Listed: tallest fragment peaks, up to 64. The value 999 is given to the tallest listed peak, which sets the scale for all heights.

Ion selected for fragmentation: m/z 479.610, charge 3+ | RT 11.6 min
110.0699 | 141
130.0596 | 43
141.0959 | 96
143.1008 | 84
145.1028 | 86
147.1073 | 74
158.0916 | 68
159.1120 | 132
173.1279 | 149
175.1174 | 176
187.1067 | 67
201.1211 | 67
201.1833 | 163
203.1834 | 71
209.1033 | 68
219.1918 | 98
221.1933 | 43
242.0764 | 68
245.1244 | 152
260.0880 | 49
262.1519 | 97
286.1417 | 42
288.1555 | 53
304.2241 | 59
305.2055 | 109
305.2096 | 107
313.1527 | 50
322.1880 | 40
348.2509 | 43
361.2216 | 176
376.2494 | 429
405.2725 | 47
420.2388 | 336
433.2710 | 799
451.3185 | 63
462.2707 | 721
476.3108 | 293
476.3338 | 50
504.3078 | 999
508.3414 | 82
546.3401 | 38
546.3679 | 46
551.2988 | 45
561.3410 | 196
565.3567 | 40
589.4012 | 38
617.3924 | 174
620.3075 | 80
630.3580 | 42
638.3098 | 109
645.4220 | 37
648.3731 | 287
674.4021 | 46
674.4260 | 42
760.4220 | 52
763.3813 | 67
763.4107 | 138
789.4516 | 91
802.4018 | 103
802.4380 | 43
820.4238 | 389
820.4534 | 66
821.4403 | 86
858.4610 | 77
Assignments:
504.3078 b3
433.2710 b2
462.2707 y4
376.2494 b1
820.4238 y8
476.3108 a3
648.3731 y6
561.3410 y5
175.1174 y1
361.2216 y3
617.3924 b4
245.1244 y2-NH3
159.1120 int(SV-CO)
802.4018 y8-H2O
262.1519 y2
789.4516 b6
858.4610 b7-H2O
242.0764 int(GDS-H2O)
158.0916 y1-NH3
187.1067 int(SV)
763.3813 y7
288.1555 int(SVT)
260.0880 int(GDS)
405.2725 a2
674.4021 b5
348.2509 a1
286.1417 int(LGD)
630.3580 y6-H2O
589.4012 a4
Shortlist:
1. (+304.21)-AGALGDSVTVSR - very strong, 99%
Chemical formula: C53[13C]7H105N18[15N]O21
Share of listed intensity explained: 67%
Bond coverage: 11 of 11
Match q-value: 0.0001
Observed mass: 1435.808 Da

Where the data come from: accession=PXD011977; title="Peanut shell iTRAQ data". The analysed material came from Arachis hypogaea. The sample: run type: fraction series; material: shell; extract: high-pH reversed-phase peptide fraction; itraq channels: mixed treatment conditions. Proteolysis was carried out with trypsin. Note that the instrument was TripleTOF 5600.